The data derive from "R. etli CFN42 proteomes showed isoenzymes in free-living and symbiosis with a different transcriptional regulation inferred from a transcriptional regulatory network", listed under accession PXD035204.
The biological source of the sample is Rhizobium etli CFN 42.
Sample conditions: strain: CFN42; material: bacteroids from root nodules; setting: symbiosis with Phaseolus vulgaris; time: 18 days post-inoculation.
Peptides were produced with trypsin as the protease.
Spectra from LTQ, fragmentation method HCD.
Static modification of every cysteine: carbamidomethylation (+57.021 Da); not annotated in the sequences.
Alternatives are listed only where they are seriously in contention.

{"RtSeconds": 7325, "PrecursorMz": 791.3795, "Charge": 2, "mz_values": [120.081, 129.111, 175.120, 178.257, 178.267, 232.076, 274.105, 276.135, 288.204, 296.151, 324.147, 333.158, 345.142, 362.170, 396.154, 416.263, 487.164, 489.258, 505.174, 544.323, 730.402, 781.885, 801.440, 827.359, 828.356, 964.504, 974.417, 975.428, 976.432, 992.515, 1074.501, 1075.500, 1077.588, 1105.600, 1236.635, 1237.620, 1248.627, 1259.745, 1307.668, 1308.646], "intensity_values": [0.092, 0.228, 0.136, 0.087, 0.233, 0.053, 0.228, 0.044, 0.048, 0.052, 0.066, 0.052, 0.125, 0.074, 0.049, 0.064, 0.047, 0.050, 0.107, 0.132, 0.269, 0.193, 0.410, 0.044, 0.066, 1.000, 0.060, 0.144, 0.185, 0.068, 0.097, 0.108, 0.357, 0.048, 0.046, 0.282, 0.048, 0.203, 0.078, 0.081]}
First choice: TGDACIYAWQQIR
How sure: confident
Elemental formula: C69H104N20O21S | Bonds covered: 10 of 12 | Source protein: Hypothetical conserved protein (RHE_CH01538, Q2K9Z5) | Position in protein: 192-204 | Taxon: Rhizobium etli | Precursor neutral mass: 1580.744 Da | Order not shown by the fragments: T1-D3
Identified fragments: 175.120 y1; 232.076 AC internal; 274.105 b3; 288.204 y2; 345.142 b4; 416.263 y3; 487.164 b5-H2O; 505.174 b5; 544.323 y4; 730.402 y5; 801.440 y6; 964.504 y7; 1077.588 y8; 1237.620 y9; 1308.646 y10